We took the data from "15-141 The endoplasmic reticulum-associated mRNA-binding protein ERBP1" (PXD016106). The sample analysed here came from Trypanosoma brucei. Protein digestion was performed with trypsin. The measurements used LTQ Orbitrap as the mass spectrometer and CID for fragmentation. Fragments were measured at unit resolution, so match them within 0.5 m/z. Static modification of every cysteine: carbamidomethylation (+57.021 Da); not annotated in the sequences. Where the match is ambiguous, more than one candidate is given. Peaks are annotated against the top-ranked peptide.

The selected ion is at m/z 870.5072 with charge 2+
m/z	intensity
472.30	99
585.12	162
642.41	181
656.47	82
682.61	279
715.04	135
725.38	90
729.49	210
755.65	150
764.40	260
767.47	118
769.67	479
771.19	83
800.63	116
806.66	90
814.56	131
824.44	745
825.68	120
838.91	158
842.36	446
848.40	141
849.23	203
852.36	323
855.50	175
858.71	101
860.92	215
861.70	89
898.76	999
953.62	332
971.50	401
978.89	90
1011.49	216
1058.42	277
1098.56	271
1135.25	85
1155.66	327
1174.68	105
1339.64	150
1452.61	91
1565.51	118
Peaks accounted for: 682.61 (y(6)); 769.67 (y(7)); 898.76 (y(8)); 1011.49 (y(9)); 1098.56 (y(10)); 1155.66 (y(11)); 715.04 (y(13)++); 764.40 (y(14)++); 472.30 (b(4)); 642.41 (b(6)); 729.49 (b(7)); 842.36 (b(8)); 971.50 (b(9)); 1058.42 (b(10)); 1339.64 (b(13)); 1452.61 (b(14)); 755.65 (y(14)-H2O++); 824.44 (b(8)-H2O); 953.62 (b(9)-H2O); 585.12 (b(5) or y(5))
Plausible peptides:
* LVVCLGSIESPALLLR (confidence 99%)
Modified residues: only the fixed ones; Theoretical neutral mass: 1739.0015 Da; Mass error: -1.0 ppm; Explained intensity: 70%; Bonds covered: 11 of 15; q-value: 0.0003; Measured neutral mass: 1739.000 Da